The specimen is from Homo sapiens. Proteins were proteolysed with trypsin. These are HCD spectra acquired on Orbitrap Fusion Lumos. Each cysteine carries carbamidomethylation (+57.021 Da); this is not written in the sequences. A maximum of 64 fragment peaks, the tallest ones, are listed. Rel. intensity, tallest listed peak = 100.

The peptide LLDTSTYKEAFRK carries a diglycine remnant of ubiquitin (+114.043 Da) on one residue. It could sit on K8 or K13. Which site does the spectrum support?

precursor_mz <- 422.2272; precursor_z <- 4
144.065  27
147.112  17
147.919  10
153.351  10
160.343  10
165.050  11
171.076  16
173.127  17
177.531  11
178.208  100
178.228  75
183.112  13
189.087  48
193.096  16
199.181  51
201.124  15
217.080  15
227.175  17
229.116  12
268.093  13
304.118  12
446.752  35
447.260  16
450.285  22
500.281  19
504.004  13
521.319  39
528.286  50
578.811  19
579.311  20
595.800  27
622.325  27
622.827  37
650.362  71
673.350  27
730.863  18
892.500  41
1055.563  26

The site is K8, and the peptide is written LLDTSTYK[GG]EAFRK. y3 at 450.285, y4 at 521.319 and y5 at 650.362: consistent with K8, not with K13.

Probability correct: 99%
Fragment ions: y1 (147.112); TS-H2O internal (171.076); TS internal (189.087); a2 (199.181); LD-CO internal (201.124); DT internal (217.080); b2 (227.175); LD internal (229.116); y6++ (446.752); y3 (450.285); y4 (521.319); y7++ (528.286); y8++ (578.811); y8++ isotope (579.311); y9++ (622.325); y9++ isotope (622.827); y5 (650.362); y6 (892.500); y7 (1055.563)